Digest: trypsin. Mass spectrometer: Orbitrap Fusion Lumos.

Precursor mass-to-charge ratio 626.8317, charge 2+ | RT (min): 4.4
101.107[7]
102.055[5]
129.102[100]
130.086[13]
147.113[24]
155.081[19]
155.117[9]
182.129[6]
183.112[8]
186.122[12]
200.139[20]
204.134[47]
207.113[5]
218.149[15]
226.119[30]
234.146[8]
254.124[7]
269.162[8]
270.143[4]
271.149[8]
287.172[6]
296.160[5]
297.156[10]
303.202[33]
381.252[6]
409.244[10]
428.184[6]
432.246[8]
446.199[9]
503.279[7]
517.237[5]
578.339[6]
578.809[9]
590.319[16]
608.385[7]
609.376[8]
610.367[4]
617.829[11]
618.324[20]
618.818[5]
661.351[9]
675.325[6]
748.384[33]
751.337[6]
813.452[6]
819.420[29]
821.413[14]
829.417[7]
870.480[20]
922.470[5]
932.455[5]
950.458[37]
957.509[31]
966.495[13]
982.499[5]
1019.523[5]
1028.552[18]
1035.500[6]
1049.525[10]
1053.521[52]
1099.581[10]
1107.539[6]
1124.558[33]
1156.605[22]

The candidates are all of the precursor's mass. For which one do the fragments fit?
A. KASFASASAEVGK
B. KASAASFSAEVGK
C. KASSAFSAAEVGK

It is A, KASFASASAEVGK. Matches among the b and y ions: 17 for A, 14 for B and 14 for C.

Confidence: secure, 99%
Fragment matches: 101.107: a1, 102.055: immonium E, 129.102: y1-18, 130.086: y1-17, 147.113: y1, 182.129: b2-18, 183.112: b2-17, 186.122: y2-18, 200.139: b2, 204.134: y2, 269.162: b3-18, 270.143: b3-17, 287.172: b3, 303.202: y3, 432.246: y4, 503.279: y5, 590.319: y6, 617.829: parent-18(2+), 661.351: y7, 748.384: y8, 819.420: y9, 821.413: b9, 932.455: b10-18, 950.458: b10, 966.495: y10, 1049.525: b11, 1053.521: y11, 1107.539: y12-17, 1124.558: y12